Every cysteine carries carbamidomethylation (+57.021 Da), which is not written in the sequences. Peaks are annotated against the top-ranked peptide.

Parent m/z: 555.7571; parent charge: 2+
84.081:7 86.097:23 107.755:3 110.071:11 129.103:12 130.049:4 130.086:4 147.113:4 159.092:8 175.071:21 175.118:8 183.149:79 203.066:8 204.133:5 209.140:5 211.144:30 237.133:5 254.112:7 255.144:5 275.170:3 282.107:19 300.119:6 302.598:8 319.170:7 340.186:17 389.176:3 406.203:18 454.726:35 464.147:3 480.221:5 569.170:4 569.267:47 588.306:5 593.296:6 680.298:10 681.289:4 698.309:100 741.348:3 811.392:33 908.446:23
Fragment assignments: 698.309 y6, 183.149 PI-CO internal, 569.267 y5, 454.726 y8 2+, 811.392 y7, 211.144 PI internal, 908.446 y8, 86.097 imm L/I, 175.071 a2, 282.107 b3-H2O, 406.203 y4, 340.186 PIE internal, 680.298 y6-H2O, 203.066 b2, 175.118 y1, 319.170 y3, 300.119 b3, 681.289 y6-NH3, 389.176 y4-NH3
Putative peptide: DSPIEYSGSR (prob. 99%)
Theoretical neutral mass: 1109.4989 Da
Intensity explained: 80%
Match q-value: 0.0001
Source protein: Protein disulfide-isomerase (ASPBRDRAFT_191653, A0A1L9UUR7)
Protein's organism: Aspergillus brasiliensis
Neutral mass: 1109.500 Da

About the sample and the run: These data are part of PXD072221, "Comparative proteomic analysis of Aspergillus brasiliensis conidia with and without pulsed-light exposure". The sample material stems from Aspergillus brasiliensis CBS 101740. Shotgun proteomics compared Aspergillus brasiliensis conidia exposed to a high-fluence pulsed-light treatment (xenon lamp) with untreated conidia, to assess molecular alterations such as oxidative damage. Four biological replicates per condition, label-free. Experimental condition: strain: CBS 101740; material: conidia; treatment: untreated control; dose: 0 J/cm2. Peptides were produced with trypsin as the protease. The instrument in this experiment was Q Exactive HF.